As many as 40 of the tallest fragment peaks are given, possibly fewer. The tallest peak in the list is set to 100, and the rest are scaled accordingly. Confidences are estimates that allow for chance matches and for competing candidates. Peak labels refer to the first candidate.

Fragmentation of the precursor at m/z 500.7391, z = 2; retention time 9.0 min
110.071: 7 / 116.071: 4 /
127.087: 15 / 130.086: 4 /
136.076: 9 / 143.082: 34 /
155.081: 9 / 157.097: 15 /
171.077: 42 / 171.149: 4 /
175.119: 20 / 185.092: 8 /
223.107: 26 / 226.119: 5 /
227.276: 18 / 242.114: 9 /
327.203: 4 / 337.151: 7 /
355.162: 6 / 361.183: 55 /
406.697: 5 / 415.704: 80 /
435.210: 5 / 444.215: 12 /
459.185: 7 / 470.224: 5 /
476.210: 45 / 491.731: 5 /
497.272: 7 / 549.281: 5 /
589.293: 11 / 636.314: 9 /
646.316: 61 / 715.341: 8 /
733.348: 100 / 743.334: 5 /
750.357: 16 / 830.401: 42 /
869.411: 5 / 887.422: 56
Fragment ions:
175.12 → y1
361.18 → y3
476.21 → y4
589.29 → y5
646.32 → y6
355.16 → b3
459.19 → y4-NH3
337.15 → b3-H2O
491.73 → precursor-H2O++
Rank 1: EQPGLDGER (98%)
Molecular formula: C40H65N13O17
Calculated monoisotopic mass: 999.4621 Da
Mass error: +1.5 ppm
Matched intensity: 27%
Observed mass: 999.464 Da
Order taken from the database: E1-P3, G7-E8

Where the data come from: Proteins were digested with trypsin. MS2 fragmentation method: HCD.